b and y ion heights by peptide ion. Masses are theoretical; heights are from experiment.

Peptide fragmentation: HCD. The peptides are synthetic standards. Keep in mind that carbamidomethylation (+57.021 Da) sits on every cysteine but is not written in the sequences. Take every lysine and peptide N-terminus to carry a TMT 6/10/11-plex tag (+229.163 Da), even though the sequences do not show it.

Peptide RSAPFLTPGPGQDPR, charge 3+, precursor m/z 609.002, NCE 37
175.119	140	y1
272.172	999	y2
321.200	20	b4++
386.271	10	b1
394.734	90	b5++
412.206	20	y8++
451.276	120	b6++
501.800	100	b7++
544.340	20	b3
550.327	10	b8++
578.837	40	b9++
669.331	40	y6
719.904	20	b12++
726.353	60	y7
777.417	200	b13++
788.462	80	b5
823.406	180	y8
901.546	60	b6
924.453	20	y9
1002.593	100	b7
1156.668	30	b9

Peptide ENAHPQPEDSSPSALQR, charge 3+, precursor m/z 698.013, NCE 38
175.119	120	y1
303.178	30	y2
336.195	20	y6++
341.180	509	b4++
359.213	60	b1
389.706	90	b5++
416.262	20	y3
453.735	410	b6++
473.256	240	b2
487.299	30	y4
544.293	969	b3
566.783	30	b8++
574.331	30	y5
593.789	120	y11++
624.296	40	b9++
667.812	10	b10++
671.383	270	y6
681.352	999	b4
706.344	20	y13++
711.328	20	b11++
758.416	120	y7
845.448	350	y8
906.463	70	b6
960.474	190	y9
1089.517	80	y10
1186.570	759	y11
1314.628	10	y12
1411.681	40	y13

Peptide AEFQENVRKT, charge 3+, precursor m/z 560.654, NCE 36
120.066	83	y1
301.207	305	b1
317.216	28	y3++
366.750	139	y4++
423.772	472	y5++
430.250	999	b2
477.323	721	y2
552.322	139	y7++
577.318	999	b3
602.320	333	b8++
625.856	583	y8++
690.378	416	y9++
705.377	805	b4
834.419	749	b5
846.536	55	y5
948.462	416	b6
975.578	55	y6
1047.531	111	b7
1103.637	83	y7
1203.632	55	b8
1250.705	55	y8

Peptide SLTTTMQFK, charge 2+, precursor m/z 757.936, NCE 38
317.202	999	b1
376.276	949	y1
430.286	589	b2
523.344	669	y2
531.334	480	b3
632.382	370	b4
651.403	450	y3
733.429	509	b5
782.443	360	y4
864.470	320	b6
883.491	230	y5
984.539	290	y6
992.528	390	b7
1085.586	270	y7
1139.597	150	b8
1198.670	130	y8

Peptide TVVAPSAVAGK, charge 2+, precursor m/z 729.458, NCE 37
331.218	490	b1
376.276	170	y1
429.766	20	y7++
430.286	729	b2
433.297	350	y2
504.334	420	y3
529.355	909	b3
600.392	809	b4
603.403	150	y4
674.440	100	y5
697.445	20	b5
761.472	100	y6
784.477	70	b6
855.514	110	b7
858.525	999	y7
929.562	420	y8
954.582	100	b8
1025.619	60	b9
1028.630	210	y9
1082.641	20	b10
1127.699	100	y10

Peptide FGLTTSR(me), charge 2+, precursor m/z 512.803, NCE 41
189.135	999	y1
276.167	60	y2
377.239	200	b1
434.260	430	b2
478.262	70	y4
547.344	430	b3
591.346	70	y5
648.392	509	b4
749.440	170	b5
836.472	80	b6

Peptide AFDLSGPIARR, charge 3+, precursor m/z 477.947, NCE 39
175.119	549	y1
201.632	20	y3++
301.207	210	b1
306.701	290	y5++
331.220	20	y2
335.211	300	y6++
378.727	190	y7++
402.257	70	y3
435.269	839	y8++
448.276	210	b2
492.783	30	y9++
515.341	40	y4
563.303	999	b3
566.317	60	y10++
612.394	40	y5
629.361	50	b10++
669.415	40	y6
676.387	120	b4
756.448	40	y7
763.419	50	b5
820.440	80	b6

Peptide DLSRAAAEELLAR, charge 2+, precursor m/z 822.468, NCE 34
175.119	380	y1
246.156	50	y2
345.197	110	b1
457.766	10	b7++
458.281	30	b2
472.324	180	y4
522.288	20	b8++
550.315	20	y10++
586.809	120	b9++
593.831	30	y11++
601.367	120	y5
643.351	170	b10++
650.373	999	y12++
699.893	170	b11++
701.414	40	b4
735.412	150	b12++
801.446	210	y7
843.489	10	b6
872.484	50	y8
914.526	10	b7
943.521	90	y9
1043.568	50	b8
1172.611	60	b9
1285.695	20	b10
1299.738	10	y12
1398.779	20	b11
1469.816	50	b12

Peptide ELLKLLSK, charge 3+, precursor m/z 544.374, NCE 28
359.213	420	b1
376.276	180	y1
463.308	759	y2
471.823	709	b4++
523.871	310	y5++
528.365	919	b5++
576.392	559	y3
580.413	480	y6++
584.907	999	b6++
628.423	270	b7++
636.955	729	y7++
689.476	430	y4

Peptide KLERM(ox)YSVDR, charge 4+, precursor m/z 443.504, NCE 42
175.119	999	y1
290.146	140	y2
294.218	160	b1++
329.223	150	b4+++
350.760	210	b2++
389.214	190	y3
415.281	380	b3++
476.246	410	y4
587.428	20	b1
639.310	180	y5
829.555	10	b3

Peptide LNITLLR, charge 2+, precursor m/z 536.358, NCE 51
175.119	719	y1
288.203	80	y2
343.254	310	b1
401.287	50	y3
457.297	999	b2
502.335	40	y4
570.381	340	b3
615.419	30	y5
671.429	190	b4
729.462	30	y6